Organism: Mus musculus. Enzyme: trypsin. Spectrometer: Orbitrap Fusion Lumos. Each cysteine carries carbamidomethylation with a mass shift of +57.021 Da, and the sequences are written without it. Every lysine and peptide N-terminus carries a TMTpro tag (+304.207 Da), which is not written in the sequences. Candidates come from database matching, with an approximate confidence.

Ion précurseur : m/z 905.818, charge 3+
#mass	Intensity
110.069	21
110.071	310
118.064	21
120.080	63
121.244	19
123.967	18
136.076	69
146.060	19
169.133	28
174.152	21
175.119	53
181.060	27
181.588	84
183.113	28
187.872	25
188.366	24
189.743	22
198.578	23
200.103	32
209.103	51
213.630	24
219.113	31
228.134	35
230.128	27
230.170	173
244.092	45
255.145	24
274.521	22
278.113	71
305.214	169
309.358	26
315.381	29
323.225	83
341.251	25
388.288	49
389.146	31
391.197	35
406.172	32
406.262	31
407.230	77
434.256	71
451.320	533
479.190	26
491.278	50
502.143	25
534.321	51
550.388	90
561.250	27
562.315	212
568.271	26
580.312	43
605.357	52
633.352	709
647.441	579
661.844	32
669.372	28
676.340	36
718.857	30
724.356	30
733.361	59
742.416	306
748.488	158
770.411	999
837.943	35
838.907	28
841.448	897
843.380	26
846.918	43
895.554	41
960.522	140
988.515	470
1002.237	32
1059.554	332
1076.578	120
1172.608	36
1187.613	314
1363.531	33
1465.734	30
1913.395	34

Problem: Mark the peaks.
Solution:
- y1+ +K, 451.320
- y2+ +V, 550.388
- y3+ +P, 647.441
- y4+ +T, 748.488
- y5+ +F, 895.554
- b1+ +E, 434.256
- b2+ +G, 491.278
- b3+ +A, 562.315
- b4+ +A, 633.352
- b5+ +H, 770.411
- b6+ +A, 841.448
- b7+ +F, 988.515
- b8+ +A, 1059.554
- b9+ +Q, 1187.613
- b13++, 846.918
- b11-NH3++, 724.356
- a1+, 406.262
- a3+, 534.321
- a4+, 605.357
- a5+, 742.416
- a7+, 960.522
- internal-AQ, 200.103
- internal-AH, 209.103
- internal-AF, 219.113
- internal-NL, 228.134
- internal-DQ, 244.092
- internal-YN, 278.113
- internal-YNL, 391.197
- internal-QYN, 406.172
- immonium H, 110.071
- immonium F, 120.080
- immonium Y, 136.076
- tag ion, 305.214

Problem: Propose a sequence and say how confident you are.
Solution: EGAAHAFAQYNLDQFTPVK (prob. 99%)

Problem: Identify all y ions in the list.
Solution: y1, y2, y3, y4 and y5.

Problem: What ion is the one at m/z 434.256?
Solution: At m/z 434.256 the ion is b1+, which denotes the first residue (E), charge 1+.